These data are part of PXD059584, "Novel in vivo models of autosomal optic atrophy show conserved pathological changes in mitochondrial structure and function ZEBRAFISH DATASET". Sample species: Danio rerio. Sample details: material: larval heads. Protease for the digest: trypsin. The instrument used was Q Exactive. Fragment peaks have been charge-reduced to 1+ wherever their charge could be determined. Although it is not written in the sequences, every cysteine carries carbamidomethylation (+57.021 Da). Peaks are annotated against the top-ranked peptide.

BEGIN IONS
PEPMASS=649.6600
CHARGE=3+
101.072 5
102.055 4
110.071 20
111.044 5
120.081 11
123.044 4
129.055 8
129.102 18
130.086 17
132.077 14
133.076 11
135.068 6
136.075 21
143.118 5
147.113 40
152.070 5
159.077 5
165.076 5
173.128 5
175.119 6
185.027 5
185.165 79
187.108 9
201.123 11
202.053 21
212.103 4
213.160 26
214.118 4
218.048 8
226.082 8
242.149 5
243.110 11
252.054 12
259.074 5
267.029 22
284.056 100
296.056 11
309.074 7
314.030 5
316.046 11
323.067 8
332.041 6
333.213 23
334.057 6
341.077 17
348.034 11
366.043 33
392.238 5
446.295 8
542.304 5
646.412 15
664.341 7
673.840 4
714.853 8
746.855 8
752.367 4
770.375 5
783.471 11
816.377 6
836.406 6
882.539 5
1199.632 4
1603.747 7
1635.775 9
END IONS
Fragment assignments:
* 147.113 = y1
* 333.213 = y3
* 446.295 = y4
* 646.412 = y6
* 783.471 = y7
* 392.238 = y7^2+
* 882.539 = y8
* 542.304 = y10^2+
* 746.855 = y13^2+
* 213.160 = b2
* 129.102 = y1-H2O
* 130.086 = y1-NH3
* 664.341 = y12-H2O^2+
* 1603.747 = y14-NH3
* 185.165 = a2
* 101.072 = imm. Q
* 110.071 = imm. H
Interpretation: IVNQM(ox)M(ox)DNSVHSLISVK
Estimated probability: 99%
Lower-ranked matches: none found
Mods: oxidation on M5 and oxidation on M6; Theoretical neutral mass: 1945.9601 Da; Error: -1.0 ppm; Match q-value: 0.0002; Protein's organism: Danio rerio; Order not fixed by the main ion series: I1-V2, N3-Q4, M5-D7, N8-S9, S12-L13, S15-V16